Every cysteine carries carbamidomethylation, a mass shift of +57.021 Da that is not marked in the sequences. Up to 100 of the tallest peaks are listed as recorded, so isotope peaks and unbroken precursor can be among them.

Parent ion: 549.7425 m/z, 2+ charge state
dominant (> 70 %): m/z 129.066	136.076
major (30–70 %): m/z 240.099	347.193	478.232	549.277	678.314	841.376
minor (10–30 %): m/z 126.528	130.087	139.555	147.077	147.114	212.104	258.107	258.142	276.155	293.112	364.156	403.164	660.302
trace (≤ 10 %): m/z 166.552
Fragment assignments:
147.114,y1 +K
276.155,y2 +E
347.193,y3 +A
478.232,y4 +M
678.314,y6 +EA
841.376,y7 +Y
258.107,b2 +EQ
130.087,y1-NH3
258.142,y2-H2O
660.302,y6-H2O
240.099,b2-H2O
403.164,b3-H2O
293.112,int. YE
136.076,immonium Y
Suggested sequence: EQYEAMAEK
Confidence: 0.99
Monoisotopic mass: 1097.4699 Da | Intensity explained: 70% | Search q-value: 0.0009 | From protein: Keratin, type I cytoskeletal 15 (KRT15, P19012) | Protein positions: 280-288 | Species: Homo sapiens

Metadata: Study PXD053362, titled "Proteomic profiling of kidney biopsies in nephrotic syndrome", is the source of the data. The analysed material came from Homo sapiens. The sample: material: laser-microdissected kidney biopsy tissue (FFPE); clinical group: idiopathic nephrotic syndrome. The proteins underwent trypsin digestion. Spectra were recorded on Orbitrap Exploris 480 using HCD fragmentation.